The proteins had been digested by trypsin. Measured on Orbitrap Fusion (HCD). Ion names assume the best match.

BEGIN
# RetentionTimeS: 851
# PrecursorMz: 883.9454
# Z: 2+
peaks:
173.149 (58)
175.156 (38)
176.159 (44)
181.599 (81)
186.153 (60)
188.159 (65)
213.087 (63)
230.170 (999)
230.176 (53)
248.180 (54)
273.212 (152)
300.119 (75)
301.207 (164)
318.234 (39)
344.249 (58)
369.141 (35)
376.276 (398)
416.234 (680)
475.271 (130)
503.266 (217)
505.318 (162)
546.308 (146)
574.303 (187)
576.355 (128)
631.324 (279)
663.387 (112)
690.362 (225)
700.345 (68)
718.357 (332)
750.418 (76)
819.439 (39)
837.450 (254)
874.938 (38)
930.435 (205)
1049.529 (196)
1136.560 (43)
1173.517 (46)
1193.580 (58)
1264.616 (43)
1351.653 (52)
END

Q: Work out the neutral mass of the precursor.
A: In daltons, 1765.876, from (m/z − 1.00728) × 2.

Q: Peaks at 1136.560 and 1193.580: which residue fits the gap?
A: Observed 57.020, residue mass 57.021, matched to glycine (G).

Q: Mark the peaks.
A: 376.276 (y1+), 505.318 (y2+), 576.355 (y3+), 663.387 (y4+), 750.418 (y5+), 837.450 (y6+), 1049.529 (y8+), 1136.560 (y9+), 1193.580 (y10+), 1264.616 (y11+), 1351.653 (y12+), 301.207 (b1+), 416.234 (b2+), 503.266 (b3+), 574.303 (b4+), 631.324 (b5+), 718.357 (b6+), 930.435 (b8+), 819.439 (y6-H2O+), 700.345 (b6-H2O+), 1173.517 (b11-H2O+), 273.212 (a1+), 475.271 (a3+), 546.308 (a4+), 690.362 (a6+), 874.938 (precursor-H2O++), 213.087 (int PD), 300.119 (int SPD), 230.170 (tag ion)

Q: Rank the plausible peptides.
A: [+229.1629]-ADSAGSPDSSSAEK[+229.1629] (confidence 99%)

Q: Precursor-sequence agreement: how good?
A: Theoretical m/z = 883.9441, thus error = +1.5 ppm.

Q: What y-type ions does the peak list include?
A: y1, y2, y3, y4, y5, y6, y8, y9, y10, y11 and y12.

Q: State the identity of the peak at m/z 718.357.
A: m/z 718.357 is identified as b6+, representing the first 6 residues (ADSAGS), charge 1+.

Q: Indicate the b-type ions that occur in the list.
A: b1, b2, b3, b4, b5, b6 and b8.